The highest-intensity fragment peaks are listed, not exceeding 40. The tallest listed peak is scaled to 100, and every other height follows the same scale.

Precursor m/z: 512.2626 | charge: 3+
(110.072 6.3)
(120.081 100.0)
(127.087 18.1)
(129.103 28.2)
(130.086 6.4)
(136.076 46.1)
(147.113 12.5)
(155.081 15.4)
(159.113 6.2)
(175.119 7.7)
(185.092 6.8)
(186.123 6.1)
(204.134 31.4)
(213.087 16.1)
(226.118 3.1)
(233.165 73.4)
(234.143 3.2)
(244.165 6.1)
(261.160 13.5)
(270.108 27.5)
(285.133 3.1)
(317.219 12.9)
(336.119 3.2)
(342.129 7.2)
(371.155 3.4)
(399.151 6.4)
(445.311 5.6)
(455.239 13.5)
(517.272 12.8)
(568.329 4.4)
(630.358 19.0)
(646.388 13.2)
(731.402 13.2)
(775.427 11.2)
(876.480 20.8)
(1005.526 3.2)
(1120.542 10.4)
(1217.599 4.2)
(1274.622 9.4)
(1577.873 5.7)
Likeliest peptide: LFGPDETESNKLGK [near certain]
Mods: none | Theoretical neutral mass: 1533.7675 Da | Precursor mass error: -1.0 ppm | Intensity explained: 76% | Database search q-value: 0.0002 | Organism: Verticillium dahliae | Order taken from the database: L1-F2, S9-N10
Marked peaks:
  120.081 immonium F
  233.165 a2
  204.134 y2
  129.103 y1-18
  270.108 internal-GPD
  876.480 y8
  127.087 internal-GP-28
  213.087 internal-PD
  155.081 internal-GP
  261.160 b2
  646.388 y6
  317.219 y3
  147.113 y1
  775.427 y7
  1120.542 y10
  1274.622 y12
  342.129 internal-PDE
  185.092 internal-PD-28
  399.151 internal-GPDE
  130.086 y1-17
  159.113 y3^2
  186.123 y2-18
  445.311 y4
  1217.599 y11
  1005.526 y9

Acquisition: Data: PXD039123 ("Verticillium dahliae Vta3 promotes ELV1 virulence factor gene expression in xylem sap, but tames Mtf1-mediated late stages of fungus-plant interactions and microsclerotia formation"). Source species: Verticillium dahliae JR2. The sample: strain: JR2; material: mycelium; medium: potato dextrose medium; time: 5 days growth; extract: GFP-Trap pull-down eluate. The digestion used trypsin. Instrument = Q Exactive HF. Where isotope peaks gave a fragment's charge, it was converted to its singly charged m/z.